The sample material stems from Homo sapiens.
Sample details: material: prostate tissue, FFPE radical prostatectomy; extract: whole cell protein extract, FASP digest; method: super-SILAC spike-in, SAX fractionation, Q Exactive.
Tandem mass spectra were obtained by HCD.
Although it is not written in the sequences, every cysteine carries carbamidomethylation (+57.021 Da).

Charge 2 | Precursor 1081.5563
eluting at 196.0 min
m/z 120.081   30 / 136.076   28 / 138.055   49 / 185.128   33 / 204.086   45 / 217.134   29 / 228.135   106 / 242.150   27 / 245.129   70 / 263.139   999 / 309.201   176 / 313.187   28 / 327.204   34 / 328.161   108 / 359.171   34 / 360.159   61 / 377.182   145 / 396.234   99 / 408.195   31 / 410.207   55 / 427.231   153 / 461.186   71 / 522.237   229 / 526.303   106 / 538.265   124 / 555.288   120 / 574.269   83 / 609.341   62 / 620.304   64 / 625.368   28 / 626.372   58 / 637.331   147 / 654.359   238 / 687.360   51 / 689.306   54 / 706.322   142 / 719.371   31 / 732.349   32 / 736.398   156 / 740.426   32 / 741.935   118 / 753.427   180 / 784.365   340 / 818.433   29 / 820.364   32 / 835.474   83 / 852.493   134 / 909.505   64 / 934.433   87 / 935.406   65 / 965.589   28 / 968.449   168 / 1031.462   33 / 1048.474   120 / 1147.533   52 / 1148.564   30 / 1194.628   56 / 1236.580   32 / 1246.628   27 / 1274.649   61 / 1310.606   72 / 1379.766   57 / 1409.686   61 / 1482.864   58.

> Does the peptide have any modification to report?
No, none.

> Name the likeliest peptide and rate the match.
VQVNNVVVLDNPSPFYNPF
Match confidence: confident

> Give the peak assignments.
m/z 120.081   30 imm. F / 136.076   28 imm. Y / 138.055   49 none / 185.128   33 none / 204.086   45 none / 217.134   29 none / 228.135   106 b(2) / 242.150   27 none / 245.129   70 y(2)-H2O / 263.139   999 y(2) / 309.201   176 none / 313.187   28 internal NVV / 327.204   34 b(3) / 328.161   108 internal VNN / 359.171   34 y(3)-H2O / 360.159   61 y(3)-NH3 / 377.182   145 y(3) / 396.234   99 none / 408.195   31 internal PFY / 410.207   55 none / 427.231   153 internal VNNV / 461.186   71 none / 522.237   229 y(4)-H2O / 526.303   106 none / 538.265   124 b(5)-NH3 / 555.288   120 b(5) / 574.269   83 none / 609.341   62 none / 620.304   64 none / 625.368   28 none / 626.372   58 none / 637.331   147 b(6)-NH3 / 654.359   238 b(6) / 687.360   51 none / 689.306   54 none / 706.322   142 internal PSPFYN / 719.371   31 none / 732.349   32 none / 736.398   156 b(7)-NH3 / 740.426   32 none / 741.935   118 none / 753.427   180 b(7) / 784.365   340 y(6) / 818.433   29 none / 820.364   32 none / 835.474   83 b(8)-NH3 / 852.493   134 b(8) / 909.505   64 none / 934.433   87 none / 935.406   65 none / 965.589   28 b(9) / 968.449   168 y(8) / 1031.462   33 none / 1048.474   120 none / 1147.533   52 none / 1148.564   30 none / 1194.628   56 none / 1236.580   32 none / 1246.628   27 none / 1274.649   61 none / 1310.606   72 y(11) / 1379.766   57 none / 1409.686   61 y(12) / 1482.864   58 none.

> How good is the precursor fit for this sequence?
Against the calculated m/z of 1081.5495, the error is +6.3 ppm.